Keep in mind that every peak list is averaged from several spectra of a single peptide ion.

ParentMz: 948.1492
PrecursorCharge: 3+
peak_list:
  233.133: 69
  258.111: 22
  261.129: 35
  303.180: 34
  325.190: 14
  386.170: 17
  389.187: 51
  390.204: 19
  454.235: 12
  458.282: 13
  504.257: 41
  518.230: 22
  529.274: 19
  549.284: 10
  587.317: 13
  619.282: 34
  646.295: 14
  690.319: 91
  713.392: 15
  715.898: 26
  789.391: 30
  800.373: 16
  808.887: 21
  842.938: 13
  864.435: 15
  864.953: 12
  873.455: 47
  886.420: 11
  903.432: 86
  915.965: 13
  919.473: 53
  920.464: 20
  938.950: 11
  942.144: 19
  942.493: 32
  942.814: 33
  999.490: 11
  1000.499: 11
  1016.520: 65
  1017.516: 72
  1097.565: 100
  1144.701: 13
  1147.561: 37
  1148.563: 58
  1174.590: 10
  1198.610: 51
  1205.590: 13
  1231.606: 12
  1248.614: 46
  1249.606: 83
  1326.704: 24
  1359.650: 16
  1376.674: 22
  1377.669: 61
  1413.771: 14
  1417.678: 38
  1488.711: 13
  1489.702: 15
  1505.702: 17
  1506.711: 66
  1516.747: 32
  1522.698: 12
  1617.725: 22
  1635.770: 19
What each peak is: 303.18 y2, 504.26 b5-NH3, 529.27 y4, 549.28 y9^2, 713.39 y12^2, 864.44 b18-H2O^2, 873.46 b18^2, 919.47 b9, 920.46 b9 13C, 942.14 p-H2O^3, 942.49 p-H2O^3 13C, 942.81 p-H2O^3 13C2, 999.49 b10-NH3, 1000.50 b10-NH3 13C, 1016.52 b10, 1017.52 b10 13C, 1097.57 y9, 1174.59 b12, 1198.61 y10, 1231.61 b13, 1326.70 y11, 1417.68 b15, 1516.75 b16
Peptide call: Q[-17.0265]PGVRAPTEPSAGGEVKTPEQLTPEQR (prob. 90%)
Modified residues: cyclisation to pyroglutamate on Q1; Formula: C121H196N36O43; Monoisotopic mass: 2841.4257 Da; Backbone bonds with an ion: 10 of 26; Protein's organism: Escherichia coli

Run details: Organism of origin: Escherichia coli. Frag. method: HCD.